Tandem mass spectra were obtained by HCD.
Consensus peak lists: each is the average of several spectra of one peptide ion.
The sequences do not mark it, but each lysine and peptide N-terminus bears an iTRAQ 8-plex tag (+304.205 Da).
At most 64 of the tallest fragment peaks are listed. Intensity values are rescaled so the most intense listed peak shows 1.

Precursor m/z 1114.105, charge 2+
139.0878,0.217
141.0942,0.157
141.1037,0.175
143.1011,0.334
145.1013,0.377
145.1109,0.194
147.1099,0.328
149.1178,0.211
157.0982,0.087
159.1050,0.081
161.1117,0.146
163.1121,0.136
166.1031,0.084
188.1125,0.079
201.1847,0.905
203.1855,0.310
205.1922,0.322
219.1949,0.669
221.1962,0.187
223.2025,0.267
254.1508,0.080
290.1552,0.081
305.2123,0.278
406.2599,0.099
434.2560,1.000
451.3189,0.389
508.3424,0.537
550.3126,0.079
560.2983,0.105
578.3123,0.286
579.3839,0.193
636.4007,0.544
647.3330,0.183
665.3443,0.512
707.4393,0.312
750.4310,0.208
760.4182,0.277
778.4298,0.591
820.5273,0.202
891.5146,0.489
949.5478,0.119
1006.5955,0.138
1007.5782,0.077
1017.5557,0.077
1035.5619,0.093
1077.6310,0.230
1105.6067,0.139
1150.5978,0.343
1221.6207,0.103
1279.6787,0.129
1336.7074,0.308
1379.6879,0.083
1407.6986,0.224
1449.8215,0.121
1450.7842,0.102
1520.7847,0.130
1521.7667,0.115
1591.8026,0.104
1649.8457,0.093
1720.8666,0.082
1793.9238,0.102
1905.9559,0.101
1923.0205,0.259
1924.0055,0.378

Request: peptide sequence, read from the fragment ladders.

The precursor sits at m/z 1114.105 with charge 2+, so the neutral mass is 2226.195 Da.

The y series is read from the C-terminus and starts from water plus a proton (19.018):
y1 451.3189: +432.3011 = K(+304.21)
y2 508.3424: +57.0235 = G
y3 579.3839: +71.0415 = A
y4 636.4007: +57.0168 = G
y5 707.4393: +71.0386 = A
y6 820.5273: +113.0880 = L/I
y? 1006.5955: +186.0682 = a gap that fits W, or A + D, or E + G (order open)
y? 1077.6310: +71.0355 = A
y? 1279.6787: +202.0477 = a gap that fits D + S (order open)
y? 1336.7074: +57.0287 = G
Step from the last y ion to MH+: 890.50 = residues not identified by this step

The b series goes from the N-terminus, and its starting value is a proton (1.007):
b1 434.2560: +433.2487 = E with the terminal +304.21
b3 578.3123: +144.0563 = a gap that fits G + S (order open)
b4 665.3443: +87.0320 = S
b5 778.4298: +113.0855 = L/I
b6 891.5146: +113.0848 = L/I
b8 1035.5619: +144.0473 = a gap that fits G + S (order open)
b9 1150.5978: +115.0359 = D
b10 1221.6207: +71.0229 = A
b? 1407.6986: +186.0779 = a gap that fits W, or A + D, or E + G (order open)
b? 1520.7847: +113.0861 = L/I
b? 1591.8026: +71.0179 = A

From b 1035.5619, y 1279.6787 and the neutral mass: 87.03 = S

From these steps alone: E[144.0563 Da]SLLGSDA[186.0779 Da]LAGAGK. Leu and Ile weigh the same, so both are written L.

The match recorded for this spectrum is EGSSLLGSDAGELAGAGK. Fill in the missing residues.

- GS: calculated 144.053, observed 144.0563
- GE: calculated 186.064, observed 186.0779
Peptide mass: 2226.195 Da (calculated).

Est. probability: 99%
Peaks accounted for: whole tag at 305.2123 | a1 at 406.2599 | b1 at 434.2560 | y1 at 451.3189 | y2 at 508.3424 | a3 at 550.3126 | b3-H2O at 560.2983 | b3 at 578.3123 | y3 at 579.3839 | y4 at 636.4007 | b4-H2O at 647.3330 | b4 at 665.3443 | y5 at 707.4393 | a5 at 750.4310 | b5-H2O at 760.4182 | b5 at 778.4298 | y6 at 820.5273 | b6 at 891.5146 | y7 at 949.5478 | y8 at 1006.5955 | a8 at 1007.5782 | b8-H2O at 1017.5557 | b8 at 1035.5619 | y9 at 1077.6310 | prec-NH3 2+ at 1105.6067 | b9 at 1150.5978 | b10 at 1221.6207 | y11 at 1279.6787 | y12 at 1336.7074 | a12 at 1379.6879 | b12 at 1407.6986 | y13 at 1449.8215 | b13 at 1520.7847 | b13 iso1 at 1521.7667 | b14 at 1591.8026 | y17 at 1793.9238